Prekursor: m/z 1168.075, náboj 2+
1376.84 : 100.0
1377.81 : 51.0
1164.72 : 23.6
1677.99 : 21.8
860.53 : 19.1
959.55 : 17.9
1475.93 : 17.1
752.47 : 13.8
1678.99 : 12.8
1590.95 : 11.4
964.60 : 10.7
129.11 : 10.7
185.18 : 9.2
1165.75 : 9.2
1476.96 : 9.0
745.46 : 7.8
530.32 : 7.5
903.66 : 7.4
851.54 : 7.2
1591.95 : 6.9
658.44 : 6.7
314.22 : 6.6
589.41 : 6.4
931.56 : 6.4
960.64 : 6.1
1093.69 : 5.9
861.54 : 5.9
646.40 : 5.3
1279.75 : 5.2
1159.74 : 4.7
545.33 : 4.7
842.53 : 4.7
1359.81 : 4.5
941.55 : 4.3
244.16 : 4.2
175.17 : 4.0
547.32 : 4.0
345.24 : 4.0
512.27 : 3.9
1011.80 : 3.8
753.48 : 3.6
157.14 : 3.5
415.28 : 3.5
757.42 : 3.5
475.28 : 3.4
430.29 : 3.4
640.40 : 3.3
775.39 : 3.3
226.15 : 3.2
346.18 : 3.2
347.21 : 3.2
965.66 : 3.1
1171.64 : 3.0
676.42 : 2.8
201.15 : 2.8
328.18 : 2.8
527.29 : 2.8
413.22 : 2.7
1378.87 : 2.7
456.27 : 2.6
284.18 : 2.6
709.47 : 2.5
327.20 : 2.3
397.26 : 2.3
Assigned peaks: 175.17 is y_1, 475.28 is y_4, 589.41 is y_5, 752.47 is y_6, 851.54 is y_7, 964.60 is y_8, 1093.69 is y_9, 1164.72 is y_10, 1279.75 is y_11, 1376.84 is y_12, 1475.93 is y_13, 1590.95 is y_14, 1677.99 is y_15, 903.66 is y_16^2+, 1011.80 is y_18^2+, 185.18 is b_2, 314.22 is b_3, 415.28 is b_4, 530.32 is b_5, 658.44 is b_6, 745.46 is b_7, 860.53 is b_8, 959.55 is b_9, 1171.64 is b_11, 1359.81 is y_12-NH3, 397.26 is b_4-H2O, 512.27 is b_5-H2O, 842.53 is b_8-H2O, 941.55 is b_9-H2O, 931.56 is a_9, 753.48 is y_6 iso1, 861.54 is b_8 iso1, 960.64 is b_9 iso1, 965.66 is y_8 iso1, 1165.75 is y_10 iso1, 1377.81 is y_12 iso1, 1476.96 is y_13 iso1, 1591.95 is y_14 iso1, 1678.99 is y_15 iso1
Assignment: LAETDKSDVPDAELVYNQATR - confident
Molecular formula: C99H159N27O38 | Monoisotopic mass: 2334.1339 Da | Explained intensity: 83% | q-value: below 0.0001 | Organism: Toxoplasma gondii | Neutral mass: 2334.135 Da | Stretches of unproven order: L1-A2, Q18-T20

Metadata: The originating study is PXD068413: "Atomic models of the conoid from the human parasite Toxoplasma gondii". Taxonomy: Toxoplasma gondii. Proteolytic enzyme: trypsin. The instrument used was Orbitrap Eclipse. Expect fragment mass errors of up to 0.5 m/z.